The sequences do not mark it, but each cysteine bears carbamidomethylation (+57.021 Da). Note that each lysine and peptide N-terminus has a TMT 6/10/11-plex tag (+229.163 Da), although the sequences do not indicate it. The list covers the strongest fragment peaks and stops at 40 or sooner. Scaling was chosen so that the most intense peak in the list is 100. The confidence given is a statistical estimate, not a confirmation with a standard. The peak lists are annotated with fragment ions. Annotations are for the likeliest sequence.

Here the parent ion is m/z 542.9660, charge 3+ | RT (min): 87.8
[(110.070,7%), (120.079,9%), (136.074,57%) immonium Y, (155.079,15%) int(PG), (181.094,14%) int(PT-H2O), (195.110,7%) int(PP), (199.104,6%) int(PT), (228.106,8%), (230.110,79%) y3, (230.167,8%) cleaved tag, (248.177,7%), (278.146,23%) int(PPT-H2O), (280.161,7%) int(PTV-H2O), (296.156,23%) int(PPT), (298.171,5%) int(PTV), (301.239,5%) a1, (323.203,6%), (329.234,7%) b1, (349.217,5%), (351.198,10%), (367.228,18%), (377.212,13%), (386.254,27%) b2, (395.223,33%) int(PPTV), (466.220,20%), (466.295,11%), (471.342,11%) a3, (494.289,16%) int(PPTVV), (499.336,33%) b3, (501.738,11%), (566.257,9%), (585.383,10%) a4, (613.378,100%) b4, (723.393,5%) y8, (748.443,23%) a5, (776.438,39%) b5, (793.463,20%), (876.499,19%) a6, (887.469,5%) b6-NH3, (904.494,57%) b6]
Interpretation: VGINYQPPTVVPGG (confidence 99%)
PTMs: only the fixed ones; Chemical formula: C72[13C]4H120N17[15N]O21; Monoisotopic mass: 1625.8980 Da; Error: -13.4 ppm; Intensity explained: 81%; Bond coverage: 7 of 13

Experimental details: Sample source (organism): Mus musculus. The sample: run type: fraction series; material: striatum; mixed conditions: vehicle + L-dopa and sitagliptin + L-dopa; fraction: fraction 05. Proteolytic enzyme: trypsin. The instrument was Orbitrap Exploris 240, and the fragmentation method was HCD.